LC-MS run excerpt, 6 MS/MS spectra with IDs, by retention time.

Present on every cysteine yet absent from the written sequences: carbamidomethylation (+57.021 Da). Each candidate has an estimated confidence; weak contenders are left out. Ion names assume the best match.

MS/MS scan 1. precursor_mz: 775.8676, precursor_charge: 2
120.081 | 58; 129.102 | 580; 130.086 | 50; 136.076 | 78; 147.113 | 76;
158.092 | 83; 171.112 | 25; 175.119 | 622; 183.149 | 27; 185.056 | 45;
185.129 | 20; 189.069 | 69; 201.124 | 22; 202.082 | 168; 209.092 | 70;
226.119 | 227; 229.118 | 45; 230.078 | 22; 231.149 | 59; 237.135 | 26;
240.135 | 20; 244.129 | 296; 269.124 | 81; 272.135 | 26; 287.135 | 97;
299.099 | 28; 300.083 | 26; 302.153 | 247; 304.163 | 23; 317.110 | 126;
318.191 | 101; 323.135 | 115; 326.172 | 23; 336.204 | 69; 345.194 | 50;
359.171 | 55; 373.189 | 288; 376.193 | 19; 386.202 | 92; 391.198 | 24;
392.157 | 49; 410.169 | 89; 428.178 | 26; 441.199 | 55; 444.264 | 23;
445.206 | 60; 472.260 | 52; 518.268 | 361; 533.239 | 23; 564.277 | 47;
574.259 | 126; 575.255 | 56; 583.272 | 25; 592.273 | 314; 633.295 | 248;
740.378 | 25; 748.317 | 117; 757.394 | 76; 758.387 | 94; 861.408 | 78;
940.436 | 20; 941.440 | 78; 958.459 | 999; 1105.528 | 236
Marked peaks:
175.119 y1 +R
376.193 y3 +SN
518.268 y5 +AA
633.295 y6 +D
748.317 y7 +D
861.408 y8 +I
958.459 y9 +P
1105.528 y10 +F
202.082 b2 +SN
317.110 b3 +D
445.206 b4 +K
592.273 b5 +F
158.092 y1-NH3
272.135 y2-NH3
359.171 y3-NH3
941.440 y9-NH3
185.056 b2-NH3
299.099 b3-H2O
300.083 b3-NH3
428.178 b4-NH3
574.259 b5-H2O
564.277 a5
201.124 internal-ID-CO
229.118 internal-ID
230.078 internal-ND
244.129 internal-DK
326.172 internal-PID
391.198 internal-DKF
441.199 internal-PIDD
583.272 internal-PIDDAA
120.081 imm. F
ID: SNDKFPIDDAASNR with an M+1 precursor, 99%
Modifications: none
Formula: C64H100N20O25

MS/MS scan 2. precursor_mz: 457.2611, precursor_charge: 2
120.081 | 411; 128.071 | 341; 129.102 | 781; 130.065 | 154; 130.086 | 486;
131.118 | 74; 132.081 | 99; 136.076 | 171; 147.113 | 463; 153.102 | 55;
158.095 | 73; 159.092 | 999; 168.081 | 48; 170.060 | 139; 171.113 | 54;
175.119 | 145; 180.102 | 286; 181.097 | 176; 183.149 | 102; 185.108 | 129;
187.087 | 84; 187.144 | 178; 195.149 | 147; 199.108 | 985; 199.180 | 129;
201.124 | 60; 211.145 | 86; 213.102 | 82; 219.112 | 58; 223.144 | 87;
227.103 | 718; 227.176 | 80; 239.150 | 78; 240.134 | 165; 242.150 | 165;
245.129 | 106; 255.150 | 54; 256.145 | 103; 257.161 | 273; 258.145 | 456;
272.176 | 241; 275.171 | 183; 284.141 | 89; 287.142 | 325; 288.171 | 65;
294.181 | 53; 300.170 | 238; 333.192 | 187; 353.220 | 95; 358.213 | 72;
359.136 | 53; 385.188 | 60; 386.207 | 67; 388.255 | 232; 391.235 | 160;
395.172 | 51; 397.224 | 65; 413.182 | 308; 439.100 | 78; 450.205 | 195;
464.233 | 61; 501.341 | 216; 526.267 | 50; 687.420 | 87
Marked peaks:
147.113 y1 +K
275.171 y2 +Q
388.255 y3 +L
501.341 y4 +L
687.420 y5 +W
227.103 b2 +(+26)-EA
413.182 b3 +W
526.267 b4 +L
129.102 y1-H2O
130.086 y1-NH3
257.161 y2-H2O
258.145 y2-NH3
395.172 b3-H2O
128.071 a1
199.108 a2
385.188 a3
199.180 internal-LL-CO
227.176 internal-LL
242.150 internal-LQ
272.176 internal-WL-CO
300.170 internal-WL
159.092 imm. W
ID: (+26)-EAWLLQK, 90%
Modifications: an acetaldehyde adduct on the N-terminus

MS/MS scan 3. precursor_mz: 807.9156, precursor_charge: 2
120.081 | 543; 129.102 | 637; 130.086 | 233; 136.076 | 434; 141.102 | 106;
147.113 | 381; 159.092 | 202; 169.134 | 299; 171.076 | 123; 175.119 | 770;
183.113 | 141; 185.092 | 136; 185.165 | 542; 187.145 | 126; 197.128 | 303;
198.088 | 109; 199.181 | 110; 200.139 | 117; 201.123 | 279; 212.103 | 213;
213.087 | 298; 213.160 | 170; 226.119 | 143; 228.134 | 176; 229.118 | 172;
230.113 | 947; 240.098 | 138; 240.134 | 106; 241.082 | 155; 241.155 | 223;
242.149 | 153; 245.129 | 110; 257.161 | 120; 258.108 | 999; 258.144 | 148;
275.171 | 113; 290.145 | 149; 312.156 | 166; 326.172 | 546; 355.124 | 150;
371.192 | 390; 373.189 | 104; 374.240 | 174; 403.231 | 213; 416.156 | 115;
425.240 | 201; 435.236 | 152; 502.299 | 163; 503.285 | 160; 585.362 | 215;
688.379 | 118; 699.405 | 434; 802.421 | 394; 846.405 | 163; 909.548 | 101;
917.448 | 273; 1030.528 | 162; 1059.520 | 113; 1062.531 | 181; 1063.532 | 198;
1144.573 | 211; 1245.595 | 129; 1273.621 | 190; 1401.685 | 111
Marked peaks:
175.119 y1 +R
290.145 y2 +D
403.231 y3 +I
502.299 y4 +V
688.379 y5 +W
802.421 y6 +N
917.448 y7 +D
1030.528 y8 +L
1144.573 y9 +N
1273.621 y10 +E
1401.685 y11 +Q
213.160 b2 +VI
185.165 a2
371.192 internal-IQE
416.156 internal-DNW
159.092 imm. W
ID: VIQENLDNWVIDR with an M+1 precursor, 98%
Modifications: none
Formula: C71H112N20O23

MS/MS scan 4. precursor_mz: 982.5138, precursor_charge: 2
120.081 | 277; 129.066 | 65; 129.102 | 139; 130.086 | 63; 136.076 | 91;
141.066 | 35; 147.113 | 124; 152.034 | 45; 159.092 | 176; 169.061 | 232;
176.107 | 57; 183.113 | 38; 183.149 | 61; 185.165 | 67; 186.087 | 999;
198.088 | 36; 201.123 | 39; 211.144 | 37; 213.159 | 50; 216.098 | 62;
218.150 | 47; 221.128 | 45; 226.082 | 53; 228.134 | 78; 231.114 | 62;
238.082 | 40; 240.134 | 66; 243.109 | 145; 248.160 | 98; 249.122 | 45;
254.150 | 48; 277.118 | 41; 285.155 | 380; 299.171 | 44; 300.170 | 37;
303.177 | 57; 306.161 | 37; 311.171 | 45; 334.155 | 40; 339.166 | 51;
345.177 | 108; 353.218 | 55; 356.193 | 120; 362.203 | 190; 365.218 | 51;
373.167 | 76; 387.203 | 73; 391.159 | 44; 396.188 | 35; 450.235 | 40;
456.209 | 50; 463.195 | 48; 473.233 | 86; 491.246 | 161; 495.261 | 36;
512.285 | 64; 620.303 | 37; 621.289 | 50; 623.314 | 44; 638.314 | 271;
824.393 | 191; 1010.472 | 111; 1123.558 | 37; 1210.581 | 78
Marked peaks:
147.113 y1 +K
248.160 y2 +T
362.203 y3 +N
491.246 y4 +E
638.314 y5 +F
824.393 y6 +W
1010.472 y7 +W
1123.558 y8 +L
1210.581 y9 +S
186.087 b2 +GQ
285.155 b3 +V
512.285 b5 +LN
129.102 y1-H2O
130.086 y1-NH3
345.177 y3-NH3
473.233 y4-H2O
620.303 y5-H2O
621.289 y5-NH3
169.061 b2-NH3
495.261 b5-NH3
623.314 b6-NH3
183.113 internal-LS-H2O
185.165 internal-VL-CO
198.088 internal-NT-H2O
201.123 internal-LS
213.159 internal-VL
216.098 internal-NT
228.134 internal-QV
243.109 internal-NQ
249.122 internal-FE-CO
277.118 internal-FE
300.170 internal-LW
306.161 internal-WF-CO
334.155 internal-WF
356.193 internal-LNQ
373.167 internal-WW
387.203 internal-SLW
391.159 internal-FEN
463.195 internal-WFE
120.081 imm. F
159.092 imm. W
ID: GQVLNQLSLWWFENTK with an M+1 precursor, 99%
Modifications: none
Formula: C92H135N23O25

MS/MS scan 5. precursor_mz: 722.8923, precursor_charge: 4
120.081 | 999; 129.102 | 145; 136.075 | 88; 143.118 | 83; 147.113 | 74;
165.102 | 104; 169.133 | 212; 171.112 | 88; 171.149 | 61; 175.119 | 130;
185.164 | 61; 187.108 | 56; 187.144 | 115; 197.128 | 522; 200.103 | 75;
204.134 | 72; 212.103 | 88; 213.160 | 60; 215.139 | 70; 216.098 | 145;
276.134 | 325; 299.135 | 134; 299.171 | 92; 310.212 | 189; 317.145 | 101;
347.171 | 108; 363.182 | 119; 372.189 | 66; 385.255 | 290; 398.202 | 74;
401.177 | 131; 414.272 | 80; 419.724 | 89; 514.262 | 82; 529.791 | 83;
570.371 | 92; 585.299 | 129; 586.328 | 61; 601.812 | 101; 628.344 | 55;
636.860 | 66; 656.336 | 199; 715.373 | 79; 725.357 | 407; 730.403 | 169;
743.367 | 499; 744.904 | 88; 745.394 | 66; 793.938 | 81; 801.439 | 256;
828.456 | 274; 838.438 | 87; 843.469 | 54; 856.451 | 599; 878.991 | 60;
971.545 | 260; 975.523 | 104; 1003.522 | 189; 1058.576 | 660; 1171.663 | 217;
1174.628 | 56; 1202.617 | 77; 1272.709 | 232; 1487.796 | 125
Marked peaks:
175.119 y1 +R
385.255 y3 +PI
570.371 y5 +GK
730.403 y6 +C
801.439 y7 +A
971.545 y9 +GL
1058.576 y10 +S
529.791 y10++
1171.663 y11 +I
1272.709 y12 +T
636.860 y12++
793.938 y15++ +VSQ
843.469 y16++ +V
878.991 y17++ +A
401.177 b3 +RED
514.262 b4 +I
585.299 b5 +A
656.336 b6 +A
743.367 b7 +S
372.189 b7++
856.451 b8 +I
1003.522 b9 +F
1202.617 b11 +QA
601.812 b11++
1487.796 b14 +VVS
628.344 y12-NH3++
725.357 b7-H2O
363.182 b7-H2O++
838.438 b8-H2O
419.724 b8-H2O++
715.373 a7
828.456 a8
975.523 a9
1174.628 a11
143.118 internal-AV-CO
171.112 internal-AV
187.108 internal-VS
187.144 internal-TI-CO
197.128 internal-TI-H2O
200.103 internal-QA
215.139 internal-TI
216.098 internal-SQ
276.134 internal-FQ
299.135 internal-SQT-H2O
299.171 internal-QAV
317.145 internal-SQT
347.171 internal-FQA
120.081 imm. F
ID: REDIAASIFQAVVSQTISGLACGKPIR with an M+1 precursor, 99%
Modifications: only the fixed ones
Formula: C125H211N37O39S

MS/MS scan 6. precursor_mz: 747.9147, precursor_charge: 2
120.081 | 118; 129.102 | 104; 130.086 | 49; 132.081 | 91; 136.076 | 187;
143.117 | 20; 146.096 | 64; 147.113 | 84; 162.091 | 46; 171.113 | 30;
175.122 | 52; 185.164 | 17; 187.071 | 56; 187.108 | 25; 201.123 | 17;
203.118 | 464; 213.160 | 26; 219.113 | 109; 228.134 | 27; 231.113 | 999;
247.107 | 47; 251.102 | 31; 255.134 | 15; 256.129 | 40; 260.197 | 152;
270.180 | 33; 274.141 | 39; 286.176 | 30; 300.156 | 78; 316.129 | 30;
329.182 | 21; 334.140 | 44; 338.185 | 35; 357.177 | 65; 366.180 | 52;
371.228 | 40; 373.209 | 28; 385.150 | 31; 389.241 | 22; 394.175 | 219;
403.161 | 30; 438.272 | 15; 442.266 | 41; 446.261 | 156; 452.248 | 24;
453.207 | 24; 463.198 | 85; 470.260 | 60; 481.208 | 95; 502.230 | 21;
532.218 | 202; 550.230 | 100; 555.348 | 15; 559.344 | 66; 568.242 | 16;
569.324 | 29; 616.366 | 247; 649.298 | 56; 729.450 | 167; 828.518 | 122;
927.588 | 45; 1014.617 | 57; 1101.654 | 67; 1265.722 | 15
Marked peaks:
147.113 y1 +K
260.197 y2 +L
389.241 y3 +E
446.261 y4 +G
559.344 y5 +L
616.366 y6 +G
729.450 y7 +L
828.518 y8 +V
927.588 y9 +V
1014.617 y10 +S
1101.654 y11 +S
231.113 b2 +(+26)-FG
394.175 b3 +Y
481.208 b4 +S
568.242 b5 +S
129.102 y1-H2O
130.086 y1-NH3
371.228 y3-H2O
463.198 b4-H2O
550.230 b5-H2O
649.298 b6-H2O
146.096 a1
203.118 a2
366.180 a3
143.117 internal-LG-CO
171.113 internal-LG
185.164 internal-VL-CO
187.071 internal-GE
187.108 internal-SV
213.160 internal-VL
228.134 internal-GLG
251.102 internal-YS
256.129 internal-SSV-H2O
270.180 internal-VLG
274.141 internal-SSV
286.176 internal-SVV
300.156 internal-LGE
357.177 internal-GLGE
373.209 internal-SSVV
120.081 imm. F
136.076 imm. Y
ID: (+26)-FGYSSVVLGLGELK, 85%
Modifications: an acetaldehyde adduct on the N-terminus

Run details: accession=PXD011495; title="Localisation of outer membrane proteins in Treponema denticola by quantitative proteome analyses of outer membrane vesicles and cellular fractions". Organism of origin: Treponema denticola ATCC 35405. Sample conditions: strain: ATCC 35405. Proteins were proteolysed with trypsin. Recorded on Q Exactive.